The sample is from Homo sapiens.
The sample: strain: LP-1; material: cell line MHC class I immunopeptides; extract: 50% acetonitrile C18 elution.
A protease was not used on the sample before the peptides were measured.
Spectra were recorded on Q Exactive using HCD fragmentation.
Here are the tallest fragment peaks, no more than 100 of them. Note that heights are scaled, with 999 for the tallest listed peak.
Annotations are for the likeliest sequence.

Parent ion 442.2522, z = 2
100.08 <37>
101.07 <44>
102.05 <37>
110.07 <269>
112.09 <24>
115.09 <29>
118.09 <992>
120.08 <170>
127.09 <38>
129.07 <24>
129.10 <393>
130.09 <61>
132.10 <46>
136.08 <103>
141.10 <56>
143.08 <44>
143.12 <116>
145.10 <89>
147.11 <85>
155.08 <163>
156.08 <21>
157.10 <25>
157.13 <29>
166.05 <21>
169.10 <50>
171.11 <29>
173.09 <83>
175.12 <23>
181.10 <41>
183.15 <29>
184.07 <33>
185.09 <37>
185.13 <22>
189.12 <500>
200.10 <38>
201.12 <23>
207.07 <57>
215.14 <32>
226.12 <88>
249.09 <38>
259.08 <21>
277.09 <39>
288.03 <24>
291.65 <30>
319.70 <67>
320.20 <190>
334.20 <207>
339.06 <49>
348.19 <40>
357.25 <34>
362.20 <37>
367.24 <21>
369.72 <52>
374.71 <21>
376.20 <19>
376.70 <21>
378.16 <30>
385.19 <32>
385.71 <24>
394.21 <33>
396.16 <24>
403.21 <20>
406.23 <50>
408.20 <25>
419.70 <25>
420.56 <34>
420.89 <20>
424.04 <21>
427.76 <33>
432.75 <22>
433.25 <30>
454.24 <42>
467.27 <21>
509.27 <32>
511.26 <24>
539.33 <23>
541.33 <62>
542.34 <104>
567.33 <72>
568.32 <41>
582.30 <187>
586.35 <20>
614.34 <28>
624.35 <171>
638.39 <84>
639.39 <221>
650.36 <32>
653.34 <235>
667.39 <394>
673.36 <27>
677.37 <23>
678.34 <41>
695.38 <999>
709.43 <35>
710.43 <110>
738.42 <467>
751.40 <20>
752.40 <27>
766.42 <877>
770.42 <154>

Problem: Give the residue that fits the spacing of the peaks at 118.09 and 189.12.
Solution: gap=71.03; residue=alanine (A); residue mass=71.04

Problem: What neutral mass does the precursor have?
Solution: That works out to 882.490 Da: (m/z − 1.00728) × 2.

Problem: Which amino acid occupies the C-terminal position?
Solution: V, valine.

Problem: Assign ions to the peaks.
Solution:
y1 +V	118.09
y2 +A	189.12
y7	673.36
y8 +P	770.42
y8^2	385.71
b3 +LPR	367.24
b5 +AE	567.33
b6 +G	624.35
b7 +A	695.38
b7^2	348.19
b8 +A	766.42
y1-H2O	100.08
y2-H2O	171.11
y8-H2O	752.40
y8-H2O^2	376.70
b7-H2O	677.37
b8-H2O^2	374.71
a2	183.15
a5	539.33
a7	667.39
a8	738.42
prec-H2O^2	433.25
int. GA-CO	101.07
int. AA-CO	115.09
int. GA	129.07
int. AA	143.08
int. GAA	200.10
int. PRAE	454.24
int. PRAEG	511.26
int. PRAEGA	582.30
immonium E	102.05
immonium R-NH3	112.09

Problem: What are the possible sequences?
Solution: LPRAEGAAV
Match probability: 0.99
Also possible: nothing close

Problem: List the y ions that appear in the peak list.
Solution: y1, y2, y7 and y8.

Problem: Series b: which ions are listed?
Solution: b3, b5, b6, b7 and b8.